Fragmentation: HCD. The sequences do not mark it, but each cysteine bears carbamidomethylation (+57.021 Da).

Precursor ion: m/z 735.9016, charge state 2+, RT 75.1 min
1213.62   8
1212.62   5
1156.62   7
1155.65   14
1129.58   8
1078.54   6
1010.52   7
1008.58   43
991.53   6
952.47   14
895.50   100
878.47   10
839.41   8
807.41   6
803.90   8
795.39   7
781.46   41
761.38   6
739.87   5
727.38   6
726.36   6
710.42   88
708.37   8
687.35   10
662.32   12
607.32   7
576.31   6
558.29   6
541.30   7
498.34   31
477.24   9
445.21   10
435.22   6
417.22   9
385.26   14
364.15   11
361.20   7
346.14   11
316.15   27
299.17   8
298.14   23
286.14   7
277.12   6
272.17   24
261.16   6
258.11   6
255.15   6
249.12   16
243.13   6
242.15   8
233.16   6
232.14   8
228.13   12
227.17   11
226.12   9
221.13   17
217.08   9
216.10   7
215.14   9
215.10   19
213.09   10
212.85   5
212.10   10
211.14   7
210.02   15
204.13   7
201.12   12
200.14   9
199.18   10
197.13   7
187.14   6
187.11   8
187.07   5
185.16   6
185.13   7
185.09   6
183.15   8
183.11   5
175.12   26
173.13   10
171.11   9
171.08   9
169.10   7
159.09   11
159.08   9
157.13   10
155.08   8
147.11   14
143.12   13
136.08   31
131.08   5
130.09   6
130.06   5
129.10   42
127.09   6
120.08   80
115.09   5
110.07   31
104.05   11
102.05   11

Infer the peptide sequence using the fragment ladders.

Precursor (2+) at m/z 735.9016: neutral mass 1469.789 Da.

y-ion series, C-terminus onward, starting at 19.018 (water plus a proton):
y1 175.12: +156.10 = R
y2 272.17: +97.05 = P
y3 385.26: +113.09 = L/I
y4 498.34: +113.08 = L/I
y6 710.42: +212.08 = possibly D + P
y7 781.46: +71.04 = A
y8 895.50: +114.04 = N
y9 1008.58: +113.08 = L/I
y10 1155.65: +147.07 = F
MH+ exceeds the last y ion by 315.15, corresponding to a gap that this step does not resolve

b ions in order from the N-terminus, measured from a proton (1.007):
b2 215.10: +214.09 = possibly D + V
b3 316.15: +101.05 = T
b5 576.31: +260.16 = possibly F + L/I
b7 761.38: +185.07 = possibly A + N, or G + Q

Putting the steps together: [gap 214.09]TFLNA[gap 212.08]LLPR. This is not a full sequence. Leu and Ile weigh the same, so both are written L.

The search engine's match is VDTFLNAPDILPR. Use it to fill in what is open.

Gap 214.09 -> VD (214.095)
Gap 212.08 -> PD (212.080)
The whole peptide comes to 1469.788 Da, against 1469.789 measured.

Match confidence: 99%
Assignments: 120.08 [F immonium]; 169.10 [int. AP]; 175.12 [y1]; 183.15 [int. LP-CO]; 185.09 [int. PD-CO]; 187.11 [a2]; 199.18 [int. IL-CO]; 200.14 [int. LN-CO]; 211.14 [int. LP]; 213.09 [int. PD]; 215.10 [b2]; 217.08 [int. DT]; 221.13 [int. TF-CO]; 227.17 [int. IL]; 228.13 [int. LN]; 233.16 [int. FL-CO]; 249.12 [int. TF]; 255.15 [y2-NH3]; 261.16 [int. FL]; 272.17 [y2]; 298.14 [b3-H2O]; 299.17 [int. LNA]; 316.15 [b3]; 346.14 [int. DTF-H2O]; 364.15 [int. DTF]; 385.26 [y3]; 445.21 [b4-H2O]; 498.34 [y4]; 558.29 [b5-H2O]; 576.31 [b5]; 710.42 [y6]; 727.38 [p-NH3++]; 761.38 [b7]; 781.46 [y7]; 878.47 [y8-NH3]; 895.50 [y8]; 1008.58 [y9]; 1155.65 [y10]